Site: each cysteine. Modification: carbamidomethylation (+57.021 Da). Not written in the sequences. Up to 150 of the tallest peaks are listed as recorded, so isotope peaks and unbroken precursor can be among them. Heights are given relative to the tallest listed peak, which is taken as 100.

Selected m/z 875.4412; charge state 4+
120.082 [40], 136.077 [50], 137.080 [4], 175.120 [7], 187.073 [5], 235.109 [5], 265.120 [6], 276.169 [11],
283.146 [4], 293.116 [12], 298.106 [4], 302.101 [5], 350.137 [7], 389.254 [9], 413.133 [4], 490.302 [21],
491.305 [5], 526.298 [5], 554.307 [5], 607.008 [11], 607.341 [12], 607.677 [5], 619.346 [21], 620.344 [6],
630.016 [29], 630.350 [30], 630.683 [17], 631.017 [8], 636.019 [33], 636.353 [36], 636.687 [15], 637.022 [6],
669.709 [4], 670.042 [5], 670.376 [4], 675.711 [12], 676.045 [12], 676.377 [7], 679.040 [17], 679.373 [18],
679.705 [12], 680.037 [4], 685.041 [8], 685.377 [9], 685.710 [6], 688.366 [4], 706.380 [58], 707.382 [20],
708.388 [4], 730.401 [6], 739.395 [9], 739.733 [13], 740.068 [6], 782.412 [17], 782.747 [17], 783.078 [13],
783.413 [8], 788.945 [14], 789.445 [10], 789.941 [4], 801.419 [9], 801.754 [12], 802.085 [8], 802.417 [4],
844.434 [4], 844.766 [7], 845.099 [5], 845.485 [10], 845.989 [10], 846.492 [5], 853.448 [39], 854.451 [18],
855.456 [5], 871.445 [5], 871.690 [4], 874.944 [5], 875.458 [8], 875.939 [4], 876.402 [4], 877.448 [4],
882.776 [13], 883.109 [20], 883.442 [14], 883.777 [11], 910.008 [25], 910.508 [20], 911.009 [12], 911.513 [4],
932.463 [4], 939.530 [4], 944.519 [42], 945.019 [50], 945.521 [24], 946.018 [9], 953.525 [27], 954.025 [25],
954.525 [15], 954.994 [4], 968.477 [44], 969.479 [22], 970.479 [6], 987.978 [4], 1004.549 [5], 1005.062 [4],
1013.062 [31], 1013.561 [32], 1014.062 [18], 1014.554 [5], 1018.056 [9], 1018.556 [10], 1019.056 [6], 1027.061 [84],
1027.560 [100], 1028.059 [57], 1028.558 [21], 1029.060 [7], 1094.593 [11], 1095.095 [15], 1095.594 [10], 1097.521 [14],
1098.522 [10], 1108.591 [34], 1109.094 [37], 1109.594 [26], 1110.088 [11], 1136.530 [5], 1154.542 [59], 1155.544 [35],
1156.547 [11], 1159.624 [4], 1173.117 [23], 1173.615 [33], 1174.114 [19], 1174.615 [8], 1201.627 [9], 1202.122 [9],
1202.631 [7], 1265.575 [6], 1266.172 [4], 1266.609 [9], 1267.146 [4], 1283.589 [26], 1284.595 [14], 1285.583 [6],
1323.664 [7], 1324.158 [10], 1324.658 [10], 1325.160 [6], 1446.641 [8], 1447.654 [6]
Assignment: AKRALSSQHQARIEIESFYEGEDFSETLTR
Confidence: 99%
Mods: none; Chemical formula: C151H236N44O52; Precursor mass error: +5.2 ppm; Share of listed intensity explained: 81%; Protein: Endoplasmic reticulum chaperone BiP (HSPA5, P11021); Protein's organism: Homo sapiens; Observed mass: 3497.736 Da
Peak identities: 175.12 [y1 +R]; 276.17 [y2 +T]; 389.25 [y3 +L]; 490.30 [y4 +T]; 619.35 [y5 +E]; 706.38 [y6 +S]; 853.45 [y7 +F]; 968.48 [y8 +D]; 1097.52 [y9 +E]; 1154.54 [y10 +G]; 1283.59 [y11 +E]; 1446.64 [y12 +Y]; 554.31 [b10++]; 788.95 [b14++]; 526.30 [b14+++]; 845.49 [b15++ +I]; 910.01 [b16++ +E]; 607.01 [b16+++]; 953.53 [b17++ +S]; 636.02 [b17+++]; 1027.06 [b18++ +F]; 685.04 [b18+++]; 1108.59 [b19++ +Y]; 739.40 [b19+++]; 1173.12 [b20++ +E]; 782.41 [b20+++]; 1201.63 [b21++ +G]; 801.42 [b21+++]; 844.43 [b22+++ +E]; 1323.66 [b23++ +D]; 882.78 [b23+++]; 688.37 [y6-H2O]; 1136.53 [y10-H2O]; 1265.58 [y11-H2O]; 944.52 [b17-H2O++]; 1018.06 [b18-H2O++]; 187.07 [int EG]; 235.11 [int SF]; 265.12 [int YE-CO]; 293.12 [int YE]; 302.10 [int GED]; 350.14 [int YEG]; 120.08 [imm F]; 136.08 [imm Y]; 137.08 [imm Y isotope]; 491.31 [y4 isotope]; 607.34 [b16+++ isotope]; 607.68 [b16+++ 2nd isotope]; 620.34 [y5 isotope]; 636.35 [b17+++ isotope]; 636.69 [b17+++ 2nd isotope]; 637.02 [b17+++ 3rd isotope]; 685.38 [b18+++ isotope]; 685.71 [b18+++ 2nd isotope]; 707.38 [y6 isotope]; 708.39 [y6 2nd isotope]; 739.73 [b19+++ isotope]; 740.07 [b19+++ 2nd isotope]; 782.75 [b20+++ isotope]; 783.08 [b20+++ 2nd isotope]; 783.41 [b20+++ 3rd isotope]; 789.45 [b14++ isotope]; 789.94 [b14++ 2nd isotope]; 801.75 [b21+++ isotope]; 802.09 [b21+++ 2nd isotope]; 802.42 [b21+++ 3rd isotope]; 844.77 [b22+++ isotope]; 845.10 [b22+++ 2nd isotope]; 845.99 [b15++ isotope]; 846.49 [b15++ 2nd isotope]; 854.45 [y7 isotope]; 855.46 [y7 2nd isotope]; 883.11 [b23+++ isotope]; 883.44 [b23+++ 2nd isotope]; 883.78 [b23+++ 3rd isotope]; 910.51 [b16++ isotope]; 911.01 [b16++ 2nd isotope]; 911.51 [b16++ 3rd isotope]; 945.02 [b17-H2O++ isotope]; 945.52 [b17-H2O++ 2nd isotope]; 946.02 [b17-H2O++ 3rd isotope]; 954.03 [b17++ isotope]; 954.53 [b17++ 2nd isotope]; 969.48 [y8 isotope]; 970.48 [y8 2nd isotope]; 1018.56 [b18-H2O++ isotope]; 1019.06 [b18-H2O++ 2nd isotope]; 1027.56 [b18++ isotope]; 1028.06 [b18++ 2nd isotope]; 1028.56 [b18++ 3rd isotope]; 1098.52 [y9 isotope]; 1109.09 [b19++ isotope]; 1109.59 [b19++ 2nd isotope]; 1110.09 [b19++ 3rd isotope]; 1155.54 [y10 isotope]; 1156.55 [y10 2nd isotope]; 1173.62 [b20++ isotope]; 1174.11 [b20++ 2nd isotope]; 1174.62 [b20++ 3rd isotope]; 1202.12 [b21++ isotope]; 1202.63 [b21++ 2nd isotope]; 1284.60 [y11 isotope]; 1324.16 [b23++ isotope]; 1324.66 [b23++ 2nd isotope]; 1325.16 [b23++ 3rd isotope]; 1447.65 [y12 isotope]

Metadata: The sample is from Homo sapiens. The protein sample was treated with trypsin for digestion. Precursors were fragmented using HCD.